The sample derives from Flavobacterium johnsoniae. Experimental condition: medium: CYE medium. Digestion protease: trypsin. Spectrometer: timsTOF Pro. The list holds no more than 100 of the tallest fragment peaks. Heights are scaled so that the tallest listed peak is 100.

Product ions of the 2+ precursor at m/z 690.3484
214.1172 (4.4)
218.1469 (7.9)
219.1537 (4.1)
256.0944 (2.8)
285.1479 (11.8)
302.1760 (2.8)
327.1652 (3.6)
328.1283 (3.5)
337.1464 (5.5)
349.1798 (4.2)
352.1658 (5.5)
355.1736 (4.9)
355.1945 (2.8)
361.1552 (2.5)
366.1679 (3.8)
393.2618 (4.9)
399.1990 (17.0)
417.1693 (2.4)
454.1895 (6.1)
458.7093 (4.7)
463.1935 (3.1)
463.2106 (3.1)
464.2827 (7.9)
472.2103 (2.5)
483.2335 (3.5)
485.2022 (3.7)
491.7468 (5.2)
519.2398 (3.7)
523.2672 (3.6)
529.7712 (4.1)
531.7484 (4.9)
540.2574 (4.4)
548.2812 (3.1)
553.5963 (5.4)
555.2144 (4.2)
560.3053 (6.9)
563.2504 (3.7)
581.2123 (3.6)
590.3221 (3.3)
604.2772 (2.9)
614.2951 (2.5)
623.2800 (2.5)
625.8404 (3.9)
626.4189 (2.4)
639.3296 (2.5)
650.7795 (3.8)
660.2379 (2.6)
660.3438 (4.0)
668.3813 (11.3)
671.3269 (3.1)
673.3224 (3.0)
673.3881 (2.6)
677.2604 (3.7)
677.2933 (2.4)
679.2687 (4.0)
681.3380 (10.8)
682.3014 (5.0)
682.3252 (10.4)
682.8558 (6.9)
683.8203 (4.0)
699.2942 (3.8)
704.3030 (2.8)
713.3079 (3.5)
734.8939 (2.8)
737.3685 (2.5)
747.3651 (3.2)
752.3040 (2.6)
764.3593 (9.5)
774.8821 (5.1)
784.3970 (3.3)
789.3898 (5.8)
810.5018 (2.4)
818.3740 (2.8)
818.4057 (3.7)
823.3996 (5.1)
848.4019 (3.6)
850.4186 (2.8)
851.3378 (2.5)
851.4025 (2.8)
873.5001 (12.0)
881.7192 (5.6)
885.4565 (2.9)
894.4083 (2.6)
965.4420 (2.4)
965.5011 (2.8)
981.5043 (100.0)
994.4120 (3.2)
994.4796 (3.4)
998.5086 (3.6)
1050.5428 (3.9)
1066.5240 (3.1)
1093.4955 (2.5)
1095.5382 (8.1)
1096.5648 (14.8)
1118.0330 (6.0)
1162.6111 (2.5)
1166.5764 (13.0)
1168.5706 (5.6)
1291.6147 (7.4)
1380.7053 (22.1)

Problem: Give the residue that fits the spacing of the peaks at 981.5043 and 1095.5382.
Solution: It works out to 114.0339, which fits asparagine (N) (residue mass 114.0429).

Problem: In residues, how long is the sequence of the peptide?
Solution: The peptide has 13 residues.

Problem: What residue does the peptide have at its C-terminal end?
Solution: Residue: lysine (K).

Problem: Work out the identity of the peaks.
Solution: [(214.1172, "b2"), (218.1469, "y2"), (352.1658, "internal GFF"), (399.1990, "b4"), (464.2827, "y4"), (548.2812, "y10 2+"), (668.3813, "y6"), (681.3380, "p-H2O 2+"), (752.3040, "b8-NH3"), (981.5043, "y9"), (1095.5382, "y10"), (1166.5764, "y11")]

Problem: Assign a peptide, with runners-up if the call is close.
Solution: {"VNANPTDGFFVAK": "99%"}

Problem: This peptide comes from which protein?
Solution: Electron transfer flavoprotein subunit beta (BKM63_08365, A0A1J7BW36), residues 85 to 97.

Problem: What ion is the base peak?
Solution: The signal at m/z 981.5043 corresponds to y9, namely the last 9 residues (PTDGFFVAK), charge 1+.

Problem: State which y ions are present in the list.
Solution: y2, y4, y6, y9, y10 and y11.